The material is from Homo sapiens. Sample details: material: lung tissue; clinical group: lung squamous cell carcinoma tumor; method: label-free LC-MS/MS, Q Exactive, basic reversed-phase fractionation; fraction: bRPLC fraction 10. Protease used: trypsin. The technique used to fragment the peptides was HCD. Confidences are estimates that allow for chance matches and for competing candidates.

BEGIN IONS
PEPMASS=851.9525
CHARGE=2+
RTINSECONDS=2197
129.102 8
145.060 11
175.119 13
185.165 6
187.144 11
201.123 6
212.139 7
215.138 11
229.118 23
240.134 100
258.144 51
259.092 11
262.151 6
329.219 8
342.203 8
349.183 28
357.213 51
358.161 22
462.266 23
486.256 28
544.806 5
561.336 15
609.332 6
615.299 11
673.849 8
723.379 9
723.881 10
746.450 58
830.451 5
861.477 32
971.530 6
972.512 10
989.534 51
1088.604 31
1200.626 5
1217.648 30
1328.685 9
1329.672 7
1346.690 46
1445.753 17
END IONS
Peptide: [+43.0058]-TIVEEVQDGKVISSR, 0.99
Mods: carbamylation on the N-terminus
Molecular formula: C71H123N21O27
Monoisotopic mass: 1701.8897 Da
Error: +0.4 ppm
Cleavages seen: 13 of 14
Source protein: Keratin, type I cytoskeletal 17 (KRT17, Q04695)
Residues: 410-424
Organism: Homo sapiens
Precursor neutral mass: 1701.890 Da
Stretches of unproven order: G9-K10
Assignments:
mz,ion
145.060,b1
175.119,y1
201.123,int. IS
229.118,int. VE
240.134,b2-H2O
258.144,b2
259.092,int. EE
262.151,y2
329.219,a3
342.203,int. IVE
349.183,y3
357.213,b3
358.161,int. VEE
462.266,y4
486.256,b4
544.806,y10^2
561.336,y5
609.332,y11^2
615.299,b5
673.849,y12^2
723.379,y13^2
723.881,y13^2 iso1
746.450,y7
861.477,y8
971.530,y9-H2O
972.512,y9-NH3
989.534,y9
1088.604,y10
1200.626,y11-NH3
1217.648,y11
1328.685,y12-H2O
1329.672,y12-NH3
1346.690,y12
1445.753,y13